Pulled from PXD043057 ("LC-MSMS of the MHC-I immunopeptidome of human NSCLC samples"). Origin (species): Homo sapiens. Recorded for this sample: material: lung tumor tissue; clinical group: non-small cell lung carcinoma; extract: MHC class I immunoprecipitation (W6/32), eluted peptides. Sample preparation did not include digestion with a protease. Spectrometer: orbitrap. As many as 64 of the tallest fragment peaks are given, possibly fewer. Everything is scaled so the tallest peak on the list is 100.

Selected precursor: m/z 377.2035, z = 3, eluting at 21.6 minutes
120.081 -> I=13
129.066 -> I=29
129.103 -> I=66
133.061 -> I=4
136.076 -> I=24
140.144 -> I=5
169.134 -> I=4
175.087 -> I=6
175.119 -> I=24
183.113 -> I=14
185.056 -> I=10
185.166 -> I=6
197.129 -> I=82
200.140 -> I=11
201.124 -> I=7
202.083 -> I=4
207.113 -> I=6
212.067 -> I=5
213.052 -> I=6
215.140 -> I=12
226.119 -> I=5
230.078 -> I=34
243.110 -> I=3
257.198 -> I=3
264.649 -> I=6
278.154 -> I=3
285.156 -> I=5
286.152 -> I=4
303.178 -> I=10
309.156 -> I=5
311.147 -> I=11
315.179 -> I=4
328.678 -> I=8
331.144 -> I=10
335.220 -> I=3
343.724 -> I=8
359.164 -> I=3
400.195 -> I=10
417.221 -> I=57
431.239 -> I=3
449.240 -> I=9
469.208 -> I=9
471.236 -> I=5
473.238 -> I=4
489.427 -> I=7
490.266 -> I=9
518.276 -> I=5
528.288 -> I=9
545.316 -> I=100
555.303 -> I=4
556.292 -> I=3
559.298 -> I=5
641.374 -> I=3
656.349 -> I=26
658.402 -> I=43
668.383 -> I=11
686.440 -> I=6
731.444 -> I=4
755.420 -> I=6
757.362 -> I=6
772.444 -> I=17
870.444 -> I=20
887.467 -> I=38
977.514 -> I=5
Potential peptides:
1. EIDNIKNQR - 0.99
Modified residues: none; Calculated mass: 1128.5887 Da; Precursor mass error: -0.1 ppm; Explained intensity: 45%; Source protein: Keratin, type II cytoskeletal 7 (KRT7, P08729); Residues: 321-329; Taxon: Homo sapiens
Fragment ions:
120.081 -> I=13 n/a
129.066 -> I=29 n/a
129.103 -> I=66 n/a
133.061 -> I=4 n/a
136.076 -> I=24 n/a
140.144 -> I=5 n/a
169.134 -> I=4 n/a
175.087 -> I=6 n/a
175.119 -> I=24 y1
183.113 -> I=14 n/a
185.056 -> I=10 n/a
185.166 -> I=6 n/a
197.129 -> I=82 n/a
200.140 -> I=11 n/a
201.124 -> I=7 n/a
202.083 -> I=4 int(DN-CO)
207.113 -> I=6 n/a
212.067 -> I=5 n/a
213.052 -> I=6 n/a
215.140 -> I=12 a2
226.119 -> I=5 n/a
230.078 -> I=34 int(DN)
243.110 -> I=3 int(NQ)
257.198 -> I=3 n/a
264.649 -> I=6 y4-NH3²⁺
278.154 -> I=3 n/a
285.156 -> I=5 n/a
286.152 -> I=4 y2-NH3
303.178 -> I=10 y2
309.156 -> I=5 n/a
311.147 -> I=11 n/a
315.179 -> I=4 n/a
328.678 -> I=8 n/a
331.144 -> I=10 n/a
335.220 -> I=3 n/a
343.724 -> I=8 n/a
359.164 -> I=3 n/a
400.195 -> I=10 y3-NH3
417.221 -> I=57 y3
431.239 -> I=3 n/a
449.240 -> I=9 n/a
469.208 -> I=9 n/a
471.236 -> I=5 n/a
473.238 -> I=4 n/a
489.427 -> I=7 n/a
490.266 -> I=9 n/a
518.276 -> I=5 n/a
528.288 -> I=9 y4-NH3
545.316 -> I=100 y4
555.303 -> I=4 n/a
556.292 -> I=3 n/a
559.298 -> I=5 n/a
641.374 -> I=3 y5-NH3
656.349 -> I=26 n/a
658.402 -> I=43 y5
668.383 -> I=11 n/a
686.440 -> I=6 n/a
731.444 -> I=4 n/a
755.420 -> I=6 y6-NH3
757.362 -> I=6 n/a
772.444 -> I=17 y6
870.444 -> I=20 y7-NH3
887.467 -> I=38 y7
977.514 -> I=5 n/a